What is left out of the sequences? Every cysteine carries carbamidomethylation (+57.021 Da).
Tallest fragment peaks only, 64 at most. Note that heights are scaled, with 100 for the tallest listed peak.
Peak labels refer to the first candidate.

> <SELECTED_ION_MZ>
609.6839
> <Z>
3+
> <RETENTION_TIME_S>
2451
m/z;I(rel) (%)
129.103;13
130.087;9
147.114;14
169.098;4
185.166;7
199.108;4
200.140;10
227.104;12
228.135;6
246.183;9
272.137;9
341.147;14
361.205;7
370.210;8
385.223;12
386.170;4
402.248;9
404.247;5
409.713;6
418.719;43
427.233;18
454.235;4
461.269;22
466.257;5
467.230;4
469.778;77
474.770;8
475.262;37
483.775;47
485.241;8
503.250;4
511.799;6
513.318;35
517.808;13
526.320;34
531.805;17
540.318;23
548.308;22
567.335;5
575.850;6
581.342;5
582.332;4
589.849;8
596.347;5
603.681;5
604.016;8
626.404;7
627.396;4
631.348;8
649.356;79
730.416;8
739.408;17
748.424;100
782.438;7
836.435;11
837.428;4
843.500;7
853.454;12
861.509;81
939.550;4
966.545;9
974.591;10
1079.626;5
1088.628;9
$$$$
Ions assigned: y1+ 147.114 | y2+ 246.183 | y5+ 461.269 | y6+ 548.308 | y7+ 649.356 | y8+ 748.424 | y9+ 861.509 | y10+ 974.591 | y11+ 1088.628 | b2+ 272.137 | b3+ 385.223 | b4+ 513.318 | b6+ 739.408 | b6++ 370.210 | b7+ 853.454 | b7++ 427.233 | b8+ 966.545 | b8++ 483.775 | b9+ 1079.626 | b9++ 540.318 | b10++ 589.849 | y1-H2O+ 129.103 | y1-NH3+ 130.087 | y7-H2O+ 631.348 | y8-H2O+ 730.416 | y9-H2O+ 843.500 | b6-H2O++ 361.205 | b7-NH3+ 836.435 | b7-NH3++ 418.719 | b8-H2O++ 474.770 | b8-NH3++ 475.262 | b9-NH3++ 531.805 | b10-NH3++ 581.342 | b15-H2O++ 782.438 | parent-H2O+++ 603.681 | parent-NH3+++ 604.016 | internal-PE-CO 199.108 | internal-NI-CO 200.140 | internal-PE 227.104 | internal-NI 228.135 | internal-PEN 341.147 | internal-PENI 454.235
Interpretation: RDLKPENILVTSGGTVK
Certainty: 99%
Molecular formula: C79H139N23O26; Share of listed intensity explained: 78%; Backbone bonds with an ion: 12 of 16; From protein: Cyclin-dependent kinase 4 (CDK4, P11802); Residues: 139-155; Species: Homo sapiens; Stretches of unproven order: R1-D2, P5-E6, G13-T15

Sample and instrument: Sampled organism(s): Homo sapiens. Tandem mass spectra were obtained by HCD.